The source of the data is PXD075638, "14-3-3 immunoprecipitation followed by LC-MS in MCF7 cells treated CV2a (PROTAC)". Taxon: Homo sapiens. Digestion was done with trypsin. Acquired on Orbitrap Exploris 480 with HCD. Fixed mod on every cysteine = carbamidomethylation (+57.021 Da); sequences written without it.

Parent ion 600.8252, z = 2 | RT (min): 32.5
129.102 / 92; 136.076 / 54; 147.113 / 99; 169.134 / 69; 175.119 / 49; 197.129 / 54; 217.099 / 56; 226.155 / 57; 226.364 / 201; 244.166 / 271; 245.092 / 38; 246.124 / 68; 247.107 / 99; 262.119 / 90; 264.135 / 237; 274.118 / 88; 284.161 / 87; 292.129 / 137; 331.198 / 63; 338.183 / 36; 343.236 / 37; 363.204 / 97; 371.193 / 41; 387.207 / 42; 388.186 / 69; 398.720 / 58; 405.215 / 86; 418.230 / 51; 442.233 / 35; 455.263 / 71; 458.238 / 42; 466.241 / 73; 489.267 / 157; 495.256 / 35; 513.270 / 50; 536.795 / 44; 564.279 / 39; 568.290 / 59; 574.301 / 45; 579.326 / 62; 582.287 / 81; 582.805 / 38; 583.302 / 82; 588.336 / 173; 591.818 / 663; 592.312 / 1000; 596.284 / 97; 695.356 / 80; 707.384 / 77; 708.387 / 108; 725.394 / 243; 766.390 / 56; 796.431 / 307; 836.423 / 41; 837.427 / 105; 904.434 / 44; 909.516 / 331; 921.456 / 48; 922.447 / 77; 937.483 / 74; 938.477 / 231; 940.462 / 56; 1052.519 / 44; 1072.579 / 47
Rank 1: QYLAHVASSPK (confidence 0.99)
Mods: none
Elemental formula: C54H85N15O16
Precursor mass error: +5.0 ppm
Explained intensity: 68%
Bonds covered: 10 of 10
Protein match: Myosin-14 (MYH14, Q7Z406)
Species: Homo sapiens
Cleavage: one end was not made by the enzyme
Order taken from the database: none
Peak annotations:
mz,ion
592.312,prec-NH3^2+
591.818,prec-H2O^2+
909.516,y_9
796.431,y_8
244.166,y_2
725.394,y_7
264.135,a_2
588.336,y_6
489.267,y_5
292.129,b_2
147.113,y_1
596.284,b_5-NH3
363.204,y_7^2+
129.102,y_1-H2O
274.118,b_2-H2O
405.215,b_3
695.356,b_6-NH3
707.384,y_7-H2O
455.263,y_9^2+
388.186,b_3-NH3
331.198,y_3
398.720,y_8^2+
226.155,y_2-H2O
940.462,b_9-NH3
766.390,b_7-NH3
136.076,immonium Y
418.230,y_4
1072.579,y_10
536.795,y_10^2+
387.207,b_3-H2O
458.238,b_4-H2O